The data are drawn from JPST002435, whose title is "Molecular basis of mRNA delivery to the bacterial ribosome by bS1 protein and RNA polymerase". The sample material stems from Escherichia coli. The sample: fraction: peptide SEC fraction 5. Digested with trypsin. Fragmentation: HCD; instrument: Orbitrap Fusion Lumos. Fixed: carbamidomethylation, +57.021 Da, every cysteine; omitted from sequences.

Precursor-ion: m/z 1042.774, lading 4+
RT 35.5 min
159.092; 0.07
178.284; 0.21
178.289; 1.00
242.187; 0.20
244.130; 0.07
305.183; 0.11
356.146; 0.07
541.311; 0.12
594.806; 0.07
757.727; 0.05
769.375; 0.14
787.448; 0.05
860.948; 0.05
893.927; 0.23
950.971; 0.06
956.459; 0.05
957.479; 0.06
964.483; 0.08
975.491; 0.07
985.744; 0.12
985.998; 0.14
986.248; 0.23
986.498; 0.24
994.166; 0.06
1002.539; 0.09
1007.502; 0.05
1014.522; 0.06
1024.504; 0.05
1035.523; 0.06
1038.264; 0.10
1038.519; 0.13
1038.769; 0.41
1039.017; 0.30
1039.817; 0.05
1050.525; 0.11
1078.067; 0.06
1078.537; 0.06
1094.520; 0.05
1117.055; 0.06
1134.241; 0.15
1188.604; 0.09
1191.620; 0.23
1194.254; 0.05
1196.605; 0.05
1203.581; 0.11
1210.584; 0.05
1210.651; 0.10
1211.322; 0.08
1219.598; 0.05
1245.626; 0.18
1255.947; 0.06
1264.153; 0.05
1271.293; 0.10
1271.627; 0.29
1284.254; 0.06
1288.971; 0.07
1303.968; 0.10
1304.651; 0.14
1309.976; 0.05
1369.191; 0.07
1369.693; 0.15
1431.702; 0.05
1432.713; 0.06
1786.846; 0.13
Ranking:
  IDKPEADPDRVKNELSQYGILPEEWGGESQFVHVSAK: fairly confident, 90%
Modifications: none
Share of listed intensity explained: 56%
Bonds covered: 15 of 36
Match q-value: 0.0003
Source protein: Translation initiation factor IF-2 (infB, P0A706)
Organism: Escherichia coli
Observed mass: 4167.067 Da
Order not fixed by the main ion series: I1-D2, P4-D7, P8-L15, S16-Q17, P22-E24, G27-E28, S29-Q30, F31-V32, H33-V34, S35-K37
Interpreted peaks: 1038.769 precursor-NH3++++ iso1 | 1039.017 precursor-NH3++++ iso2 | 1271.627 y34+++ iso1 | 986.498 y35++++ iso3 | 986.248 y35++++ iso2 | 1191.620 b21++ | 893.927 y16++ | 1245.626 y12+ | 1369.693 b24++ iso1 | 985.998 y35++++ iso1 | 769.375 b7+ | 1038.519 precursor-NH3++++ | 1786.846 y16+ | 985.744 y35++++ | 541.311 y5+ | 305.183 y3+ | 1038.264 precursor-H2O++++ | 1271.293 y34+++ | 1188.604 y11+ | 1002.539 y9+ | 1369.191 b24++ | 356.146 internal-PEE | 159.092 imm W | 594.806 y11++ | 1078.537 b19++ | 1432.713 y13+ iso1 | 994.166 b26+++ | 1117.055 y20++ | 1035.523 y19++ | 787.448 y7+ | 860.948 b15++ | 1219.598 b11-NH3+ | 1431.702 y13+